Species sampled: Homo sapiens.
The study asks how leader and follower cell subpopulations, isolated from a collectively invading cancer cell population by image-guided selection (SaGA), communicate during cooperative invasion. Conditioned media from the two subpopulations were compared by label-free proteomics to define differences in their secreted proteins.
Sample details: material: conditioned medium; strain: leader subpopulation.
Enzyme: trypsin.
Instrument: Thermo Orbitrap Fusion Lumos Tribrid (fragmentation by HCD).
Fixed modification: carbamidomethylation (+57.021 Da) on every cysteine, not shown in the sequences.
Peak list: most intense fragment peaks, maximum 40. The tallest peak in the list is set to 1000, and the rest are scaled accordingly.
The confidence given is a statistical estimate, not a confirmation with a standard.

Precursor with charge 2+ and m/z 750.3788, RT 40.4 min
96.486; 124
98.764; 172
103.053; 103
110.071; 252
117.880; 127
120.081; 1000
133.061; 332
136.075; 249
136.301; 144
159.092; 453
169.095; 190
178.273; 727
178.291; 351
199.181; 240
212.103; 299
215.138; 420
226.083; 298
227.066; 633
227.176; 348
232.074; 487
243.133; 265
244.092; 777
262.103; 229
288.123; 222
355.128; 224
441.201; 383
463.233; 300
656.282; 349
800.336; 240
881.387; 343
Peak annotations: y1 (133.06), y2 (262.10), b2 (232.07), b7 (656.28), b9 (800.34), y2-H2O (244.09), b10-H2O (881.39)
Interpretation: ACANPAAGSVILLEN [probable]
Modifications: only the fixed ones | Molecular formula: C63H106N18O22S | Backbone bonds with an ion: 5 of 14 | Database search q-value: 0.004 | Taxon: Homo sapiens | Measured neutral mass: 1498.743 Da | Termini: one end was not made by the enzyme | Order not shown by the fragments: A1-C2, A3-A7, G8-S9, V10-L13